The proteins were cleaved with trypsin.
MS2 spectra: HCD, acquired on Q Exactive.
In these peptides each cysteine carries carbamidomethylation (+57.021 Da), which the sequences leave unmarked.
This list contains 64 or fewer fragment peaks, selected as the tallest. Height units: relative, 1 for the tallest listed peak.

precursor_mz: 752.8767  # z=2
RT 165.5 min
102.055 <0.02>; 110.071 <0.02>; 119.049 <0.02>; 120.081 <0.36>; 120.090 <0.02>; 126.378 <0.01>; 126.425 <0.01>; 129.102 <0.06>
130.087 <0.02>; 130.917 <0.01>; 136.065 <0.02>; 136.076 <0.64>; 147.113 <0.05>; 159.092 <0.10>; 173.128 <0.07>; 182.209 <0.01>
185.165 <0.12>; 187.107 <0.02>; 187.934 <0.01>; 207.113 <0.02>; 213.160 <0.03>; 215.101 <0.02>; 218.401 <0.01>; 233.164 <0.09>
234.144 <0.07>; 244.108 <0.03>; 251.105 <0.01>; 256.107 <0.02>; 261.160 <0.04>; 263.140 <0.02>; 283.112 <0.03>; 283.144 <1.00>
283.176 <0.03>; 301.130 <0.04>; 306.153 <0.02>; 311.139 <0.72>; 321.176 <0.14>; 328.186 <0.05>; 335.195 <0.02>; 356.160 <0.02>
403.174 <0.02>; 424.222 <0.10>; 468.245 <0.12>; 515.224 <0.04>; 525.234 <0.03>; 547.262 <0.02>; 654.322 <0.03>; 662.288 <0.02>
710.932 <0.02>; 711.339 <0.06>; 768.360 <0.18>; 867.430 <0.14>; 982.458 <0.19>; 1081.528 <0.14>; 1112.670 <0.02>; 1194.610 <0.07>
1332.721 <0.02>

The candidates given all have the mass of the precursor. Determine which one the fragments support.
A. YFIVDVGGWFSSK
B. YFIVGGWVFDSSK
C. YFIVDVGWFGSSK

Candidate A: YFIVDVGGWFSSK. Matched b and y ions stand at 13 for A, 8 for B and 11 for C.

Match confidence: 99%
Annotation: 147.113 is y1 | 234.144 is y2 | 321.176 is y3 | 468.245 is y4 | 654.322 is y5 | 711.339 is y6 | 768.360 is y7 | 867.430 is y8 | 982.458 is y9 | 1081.528 is y10 | 1194.610 is y11 | 311.139 is b2 | 424.222 is b3 | 129.102 is y1-H2O | 130.087 is y1-NH3 | 283.144 is a2 | 185.165 is internal IV-CO | 187.107 is internal VD-CO | 213.160 is internal IV | 215.101 is internal VD | 233.164 is internal FI-CO | 244.108 is internal GW | 261.160 is internal FI | 301.130 is internal GGW | 328.186 is internal IVD | 120.081 is imm. F | 136.076 is imm. Y | 159.092 is imm. W